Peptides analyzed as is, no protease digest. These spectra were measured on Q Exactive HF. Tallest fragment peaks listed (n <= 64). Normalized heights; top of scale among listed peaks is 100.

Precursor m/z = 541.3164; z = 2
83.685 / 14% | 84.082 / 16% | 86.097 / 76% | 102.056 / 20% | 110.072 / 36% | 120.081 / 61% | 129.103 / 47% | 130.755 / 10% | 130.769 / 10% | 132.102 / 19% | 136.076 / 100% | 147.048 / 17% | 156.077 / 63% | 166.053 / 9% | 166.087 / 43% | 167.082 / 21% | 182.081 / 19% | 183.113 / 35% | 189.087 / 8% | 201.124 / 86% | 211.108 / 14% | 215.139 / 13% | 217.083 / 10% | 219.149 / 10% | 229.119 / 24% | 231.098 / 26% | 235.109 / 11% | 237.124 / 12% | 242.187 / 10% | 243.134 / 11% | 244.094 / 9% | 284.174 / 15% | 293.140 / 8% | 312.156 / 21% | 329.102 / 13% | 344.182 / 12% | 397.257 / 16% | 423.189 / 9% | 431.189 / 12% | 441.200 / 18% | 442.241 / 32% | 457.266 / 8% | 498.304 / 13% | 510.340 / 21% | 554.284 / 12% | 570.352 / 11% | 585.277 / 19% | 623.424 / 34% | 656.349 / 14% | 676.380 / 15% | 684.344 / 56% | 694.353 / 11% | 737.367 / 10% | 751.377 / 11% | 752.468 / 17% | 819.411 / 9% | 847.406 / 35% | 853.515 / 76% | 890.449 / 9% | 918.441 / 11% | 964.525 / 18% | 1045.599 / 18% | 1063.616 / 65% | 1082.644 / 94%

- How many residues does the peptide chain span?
  It contains 9 residues.

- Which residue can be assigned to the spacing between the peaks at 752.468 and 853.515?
  gap=101.047; residue=threonine (T); residue mass=101.048

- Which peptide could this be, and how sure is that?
  EVTELLLKH (confidence 0.99)

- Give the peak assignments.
  - imm K-NH3, 84.082
- imm L/I, 86.097
- a1, 102.056
- imm H, 110.072
- y1, 156.077
- a2, 201.124
- b2-H2O, 211.108
- b2, 229.119
- y2, 284.174
- b3-H2O, 312.156
- internal TEL, 344.182
- y3, 397.257
- b4-H2O, 441.200
- internal TELL, 457.266
- y4, 510.340
- b5-H2O, 554.284
- y5, 623.424
- y6, 752.468
- y7, 853.515
Apparently also in the isolation window: RENNAVYAF [z=2] - y1 166.087, y2 237.124, b5 585.277, b6 684.344, b7 847.406, b8 918.441